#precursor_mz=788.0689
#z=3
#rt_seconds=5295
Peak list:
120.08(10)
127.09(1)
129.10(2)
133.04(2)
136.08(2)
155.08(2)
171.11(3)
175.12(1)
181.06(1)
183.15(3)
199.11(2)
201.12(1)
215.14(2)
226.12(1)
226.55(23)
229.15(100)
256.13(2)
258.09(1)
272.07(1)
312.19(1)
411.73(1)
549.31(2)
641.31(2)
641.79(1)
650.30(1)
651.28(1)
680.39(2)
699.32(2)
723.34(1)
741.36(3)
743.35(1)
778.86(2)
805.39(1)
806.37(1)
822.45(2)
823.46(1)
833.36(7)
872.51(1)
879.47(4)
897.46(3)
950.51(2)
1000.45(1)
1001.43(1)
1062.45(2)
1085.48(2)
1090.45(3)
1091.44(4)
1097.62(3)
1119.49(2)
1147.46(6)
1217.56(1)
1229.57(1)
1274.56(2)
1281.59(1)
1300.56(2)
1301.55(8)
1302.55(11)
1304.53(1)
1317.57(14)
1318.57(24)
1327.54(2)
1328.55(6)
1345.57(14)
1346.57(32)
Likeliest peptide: LQGHPM(+15.99)FEEITIAGPGFINFK
Conf.: fairly high, 90%
Other contenders: none in contention
Molecular formula: C110H164N26O30S | Theoretical neutral mass: 2361.1827 Da | Precursor mass error: +0.9 ppm | Cleavages seen: 5 of 20 | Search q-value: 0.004 | Source protein: Arginine--tRNA ligase (argS, A0ABX5QUM6) | Species: Fervidobacterium changbaicum
Ion assignments:
ion	m/z
Imm-F	120.08
y(1)-H2O	129.10
y(7) 2+	411.73
b(11)-H2O 2+	641.31
b(11)-NH3 2+	641.79
b(11) 2+	650.30
y(7)	822.45
y(8)	879.47
y(9)	950.51
b(9)	1085.48
b(11)-H2O	1281.59

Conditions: Organism: Fervidobacterium changbaicum. The proteins were cleaved with trypsin. Instrument = Orbitrap Exploris 480.